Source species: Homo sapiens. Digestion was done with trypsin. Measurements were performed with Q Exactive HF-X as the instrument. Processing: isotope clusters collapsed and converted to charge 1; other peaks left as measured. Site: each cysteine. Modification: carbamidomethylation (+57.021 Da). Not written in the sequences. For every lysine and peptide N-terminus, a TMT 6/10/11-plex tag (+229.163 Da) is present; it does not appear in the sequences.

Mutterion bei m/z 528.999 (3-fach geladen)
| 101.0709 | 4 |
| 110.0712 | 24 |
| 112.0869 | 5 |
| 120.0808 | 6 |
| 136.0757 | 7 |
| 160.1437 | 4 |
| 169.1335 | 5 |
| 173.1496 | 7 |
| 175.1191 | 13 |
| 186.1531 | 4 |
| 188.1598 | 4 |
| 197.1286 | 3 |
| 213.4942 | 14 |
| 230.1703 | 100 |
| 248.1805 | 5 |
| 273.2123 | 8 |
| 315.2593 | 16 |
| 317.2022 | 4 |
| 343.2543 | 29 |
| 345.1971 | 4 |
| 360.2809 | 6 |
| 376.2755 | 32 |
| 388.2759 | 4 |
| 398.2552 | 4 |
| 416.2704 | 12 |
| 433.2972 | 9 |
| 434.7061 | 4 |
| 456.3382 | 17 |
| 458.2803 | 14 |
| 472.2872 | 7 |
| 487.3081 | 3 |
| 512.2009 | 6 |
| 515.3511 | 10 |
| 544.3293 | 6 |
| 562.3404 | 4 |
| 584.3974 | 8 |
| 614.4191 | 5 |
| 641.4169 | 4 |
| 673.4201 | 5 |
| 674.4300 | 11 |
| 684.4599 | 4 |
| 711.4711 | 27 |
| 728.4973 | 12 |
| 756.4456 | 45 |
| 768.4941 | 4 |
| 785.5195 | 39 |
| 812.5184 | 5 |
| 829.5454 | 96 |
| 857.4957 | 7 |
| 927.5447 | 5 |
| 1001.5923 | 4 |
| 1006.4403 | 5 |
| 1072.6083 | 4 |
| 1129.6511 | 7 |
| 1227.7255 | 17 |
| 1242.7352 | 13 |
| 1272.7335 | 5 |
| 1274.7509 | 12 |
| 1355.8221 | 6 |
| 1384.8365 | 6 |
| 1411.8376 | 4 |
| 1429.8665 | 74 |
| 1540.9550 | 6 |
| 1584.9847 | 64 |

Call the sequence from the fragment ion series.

The precursor's neutral mass is 1583.975 Da, given m/z 528.999 and charge 3+.

Stepping through the y ions from the C-terminus, beginning from water plus a proton (19.018):
y1 376.2755: +357.2577 = K(+229.16)
y 728.4973: +352.2218 = an open gap
y 829.5454: +101.0481 = T
y 1001.5923: +172.0469 = tentatively D + G, order unknown
y 1129.6511: +128.0588 = Q
y 1242.7352: +113.0841 = L/I
From the end of the y ladder to the whole peptide (MH+): 342.25 = L/I with the terminal +229.16

From the N-terminus, the b series, with one proton (1.007) as its origin:
b1 343.2543: +342.2470 = L/I with the terminal +229.16
b2 456.3382: +113.0839 = L/I
b3 584.3974: +128.0592 = Q
b4 641.4169: +57.0195 = G
b5 756.4456: +115.0287 = D
b6 857.4957: +101.0501 = T

That gives LLQGDT[gap 352.2218]K; these steps do not settle the rest. L stands for leucine or isoleucine, which have the same mass.

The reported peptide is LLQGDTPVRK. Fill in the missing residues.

- PVR: calculated 352.222, observed 352.2218
Calculated mass 1583.976 Da; observed 1583.975 Da.

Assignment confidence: 0.99
What each peak is:
immonium Q: 101.0709
immonium R-NH3: 112.0869
intact tag: 230.1703
a1: 315.2593
b1: 343.2543
y1: 376.2755
b2: 456.3382
y2-NH3: 515.3511
b3: 584.3974
y3-NH3: 614.4191
b4: 641.4169
y4-NH3: 711.4711
y4: 728.4973
b5: 756.4456
y5-NH3: 812.5184
y5: 829.5454
b6: 857.4957
y6-NH3: 927.5447
y7: 1001.5923
y8: 1129.6511
y9: 1242.7352
p: 1584.9847